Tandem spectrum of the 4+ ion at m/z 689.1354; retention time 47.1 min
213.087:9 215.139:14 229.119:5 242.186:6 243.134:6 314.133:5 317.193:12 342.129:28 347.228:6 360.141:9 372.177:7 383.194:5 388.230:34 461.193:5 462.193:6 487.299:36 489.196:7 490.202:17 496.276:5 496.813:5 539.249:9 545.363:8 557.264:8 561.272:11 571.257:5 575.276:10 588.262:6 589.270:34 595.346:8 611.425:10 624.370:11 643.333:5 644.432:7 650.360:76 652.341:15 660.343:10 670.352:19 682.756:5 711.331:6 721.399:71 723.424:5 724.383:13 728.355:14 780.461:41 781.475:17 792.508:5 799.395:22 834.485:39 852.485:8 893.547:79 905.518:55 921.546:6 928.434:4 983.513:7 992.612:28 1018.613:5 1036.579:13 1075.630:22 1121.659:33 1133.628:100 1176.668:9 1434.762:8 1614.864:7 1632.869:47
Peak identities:
215.139 int EL-CO
229.119 int VE
242.186 a3+
243.134 int EL
317.193 y3+
383.194 int PGVE
388.230 y4+
487.299 y5+
496.276 int PGVEL
496.813 b10++
595.346 int PGVELV
650.360 y6+
721.399 y7+
780.461 b8+
834.485 y8+
893.547 b9+
905.518 y9+
992.612 b10+
1018.613 y10+
1075.630 y11+
1121.659 b11+
1176.668 y12+
1434.762 y15+
1614.864 y17-H2O+
1632.869 y17+
Sequence: GVLKPGVELVEPTSGNTGIALAYVAAAR (confident, 99%)
Modified residues: none
Formula: C123H205N33O38
Precursor error: +0.1 ppm
Share of listed intensity explained: 57%
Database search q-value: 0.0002
Residues the ladder does not order: G1-E8, P12-T13, S14-N16, A26-R28

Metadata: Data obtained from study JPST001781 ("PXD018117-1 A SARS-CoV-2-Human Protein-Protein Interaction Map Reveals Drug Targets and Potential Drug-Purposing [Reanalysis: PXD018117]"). The digest was prepared with trypsin. Which instrument? Q Exactive Plus.